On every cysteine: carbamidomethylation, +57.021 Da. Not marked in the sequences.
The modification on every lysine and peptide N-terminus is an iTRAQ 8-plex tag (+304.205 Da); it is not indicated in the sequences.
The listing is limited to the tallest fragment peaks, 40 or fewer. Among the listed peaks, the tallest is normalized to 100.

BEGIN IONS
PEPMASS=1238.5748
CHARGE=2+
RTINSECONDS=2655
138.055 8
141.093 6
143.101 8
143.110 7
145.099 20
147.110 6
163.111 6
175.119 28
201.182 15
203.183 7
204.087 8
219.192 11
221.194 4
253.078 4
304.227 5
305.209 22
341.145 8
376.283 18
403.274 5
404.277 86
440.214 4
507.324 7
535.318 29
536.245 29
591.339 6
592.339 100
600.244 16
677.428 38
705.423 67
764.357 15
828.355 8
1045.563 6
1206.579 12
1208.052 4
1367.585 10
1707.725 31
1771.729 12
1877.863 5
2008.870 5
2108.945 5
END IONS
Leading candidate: VMGIPQDVQTCDIDYM[Oxidation]DR
Conf.: highly likely
Runners-up: none
Modifications: oxidation on M16 | Chemical formula: C96[13C]7H166N27[15N]O36S3 | Calculated mass: 2475.1387 Da | Precursor mass error: -1.5 ppm | Share of listed intensity explained: 77% | Precursor neutral mass: 2475.135 Da
Interpreted peaks: b3 at 592.34, b1 at 404.28, b4 at 705.42, a4 at 677.43, y14-CH4SO at 1707.73, b2 at 535.32, y4-CH4SO at 536.25, y1 at 175.12, a1 at 376.28, y4 at 600.24, y6-CH4SO at 764.36, prec-CH4SO^2 at 1206.58, y14 at 1771.73, y11-CH4SO at 1367.59, int PQD at 341.15, y6 at 828.36, a2 at 507.32, b7 at 1045.56, y17-CH4SO at 2008.87, int PQDV at 440.21

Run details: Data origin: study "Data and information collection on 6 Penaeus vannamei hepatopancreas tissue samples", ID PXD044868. The sample was sourced from Penaeus vannamei. enzyme=trypsin. Acquisition instrument: Q Exactive HF.